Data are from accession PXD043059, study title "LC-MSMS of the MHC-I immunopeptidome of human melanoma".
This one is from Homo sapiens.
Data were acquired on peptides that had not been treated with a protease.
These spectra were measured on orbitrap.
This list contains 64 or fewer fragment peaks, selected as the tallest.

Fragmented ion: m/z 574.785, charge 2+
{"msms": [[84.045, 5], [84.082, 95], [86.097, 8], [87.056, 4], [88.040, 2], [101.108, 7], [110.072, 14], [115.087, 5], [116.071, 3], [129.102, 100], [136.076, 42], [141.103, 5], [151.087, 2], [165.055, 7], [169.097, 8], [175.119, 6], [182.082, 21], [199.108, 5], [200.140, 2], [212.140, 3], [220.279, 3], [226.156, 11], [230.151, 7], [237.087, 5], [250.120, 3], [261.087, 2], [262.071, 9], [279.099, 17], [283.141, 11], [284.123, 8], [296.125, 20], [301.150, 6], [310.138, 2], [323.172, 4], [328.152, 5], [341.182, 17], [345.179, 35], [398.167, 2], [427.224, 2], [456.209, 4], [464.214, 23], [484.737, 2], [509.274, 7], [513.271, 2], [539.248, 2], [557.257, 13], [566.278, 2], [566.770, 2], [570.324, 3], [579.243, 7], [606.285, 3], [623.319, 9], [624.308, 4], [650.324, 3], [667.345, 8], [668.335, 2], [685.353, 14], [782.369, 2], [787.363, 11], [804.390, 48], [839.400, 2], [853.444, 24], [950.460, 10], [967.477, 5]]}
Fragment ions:
m/z 182.08: y1
m/z 296.13: y2
m/z 464.21: y4
m/z 579.24: y5
m/z 804.39: y7
m/z 230.15: b2
m/z 345.18: b3
m/z 570.32: b5
m/z 685.35: b6
m/z 853.44: b8
m/z 427.22: b8^2+
m/z 279.10: y2-17
m/z 787.36: y7-17
m/z 212.14: b2-18
m/z 328.15: b3-17
m/z 667.35: b6-18
m/z 950.46: b9-17
m/z 101.11: a1
m/z 141.10: int. PA-28
m/z 169.10: int. PA
m/z 226.16: int. PK
m/z 283.14: int. PAN
m/z 284.12: int. DPA
m/z 341.18: int. DPK
m/z 398.17: int. DPAN
m/z 456.21: int. DPKD
m/z 509.27: int. PKDPA
m/z 623.32: int. PKDPAN
m/z 84.08: Imm-K-17
m/z 87.06: Imm-N
m/z 88.04: Imm-D
m/z 136.08: Imm-Y
Matches: {"KTDPKDPANY": 0.99}
Modifications: none | Theoretical neutral mass: 1147.5510 Da | Bond coverage: 6 of 9 | Protein's organism: Homo sapiens | Precursor neutral mass: 1147.555 Da